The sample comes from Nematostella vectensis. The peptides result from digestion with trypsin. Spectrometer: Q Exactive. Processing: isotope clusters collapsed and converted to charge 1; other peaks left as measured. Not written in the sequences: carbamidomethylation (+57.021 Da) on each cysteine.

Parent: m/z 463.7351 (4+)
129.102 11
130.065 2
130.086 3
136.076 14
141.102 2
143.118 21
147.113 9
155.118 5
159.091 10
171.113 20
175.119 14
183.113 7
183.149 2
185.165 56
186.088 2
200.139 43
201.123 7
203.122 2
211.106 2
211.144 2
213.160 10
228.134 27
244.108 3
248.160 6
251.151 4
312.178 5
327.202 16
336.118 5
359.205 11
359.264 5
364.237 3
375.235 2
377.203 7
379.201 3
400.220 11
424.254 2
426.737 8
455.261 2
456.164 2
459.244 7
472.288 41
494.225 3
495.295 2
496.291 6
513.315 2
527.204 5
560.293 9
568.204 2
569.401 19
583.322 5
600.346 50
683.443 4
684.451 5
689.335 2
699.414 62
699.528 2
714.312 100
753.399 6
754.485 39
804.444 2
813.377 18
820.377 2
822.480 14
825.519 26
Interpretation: KRLDYQVEMETFHR (0.90)
Protein's organism: Nematostella vectensis
Explained peaks:
m/z 136.076: Y immonium
m/z 175.119: y1
m/z 560.293: y4
m/z 459.244: y3
m/z 496.291: b4-NH3
m/z 312.178: y2
m/z 513.315: b4
m/z 820.377: y6
m/z 689.335: y5
m/z 804.444: b6